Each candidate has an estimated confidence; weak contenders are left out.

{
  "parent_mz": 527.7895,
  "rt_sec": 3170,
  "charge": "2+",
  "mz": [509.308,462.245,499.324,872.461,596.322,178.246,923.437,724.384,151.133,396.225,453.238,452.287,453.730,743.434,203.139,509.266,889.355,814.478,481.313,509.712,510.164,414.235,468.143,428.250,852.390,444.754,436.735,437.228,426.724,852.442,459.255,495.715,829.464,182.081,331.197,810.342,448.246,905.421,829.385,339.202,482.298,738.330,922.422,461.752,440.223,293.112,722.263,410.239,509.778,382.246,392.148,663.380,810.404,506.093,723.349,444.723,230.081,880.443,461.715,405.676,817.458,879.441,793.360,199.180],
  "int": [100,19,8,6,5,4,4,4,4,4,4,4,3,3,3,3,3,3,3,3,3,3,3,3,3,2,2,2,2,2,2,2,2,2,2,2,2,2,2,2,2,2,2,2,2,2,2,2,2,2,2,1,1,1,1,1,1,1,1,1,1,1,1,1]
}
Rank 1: ITHIMQQAL (possible); alternatively MHTLLQQAL (unlikely)
Another sequence also explains some of the peaks.
Precursor neutral mass: 1053.564 Da
Annotated peaks, assuming the first: 203.14 is y(2), 331.20 is y(3), 426.72 is b(7) 2+, 453.24 is b(8)-H2O 2+, 453.73 is b(8)-NH3 2+, 459.26 is y(4), 462.25 is b(8) 2+, 596.32 is b(5), 724.38 is b(6), 852.44 is b(7)

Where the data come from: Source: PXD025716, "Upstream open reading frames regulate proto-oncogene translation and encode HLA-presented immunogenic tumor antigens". Organism of origin: Homo sapiens. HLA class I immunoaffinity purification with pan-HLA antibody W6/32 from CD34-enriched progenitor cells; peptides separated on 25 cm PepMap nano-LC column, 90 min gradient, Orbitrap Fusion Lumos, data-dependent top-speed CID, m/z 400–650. Recorded for this sample: material: CD34-enriched hematopoietic progenitor cells from mobilized blood; clinical group: benign (no hematological malignancy); extract: HLA class I peptides (W6/32 immunoaffinity); method: nano-LC-MS/MS, Orbitrap Fusion Lumos, CID, positive. Digestion: none; peptides measured without protease treatment. Fragmentation used: CID.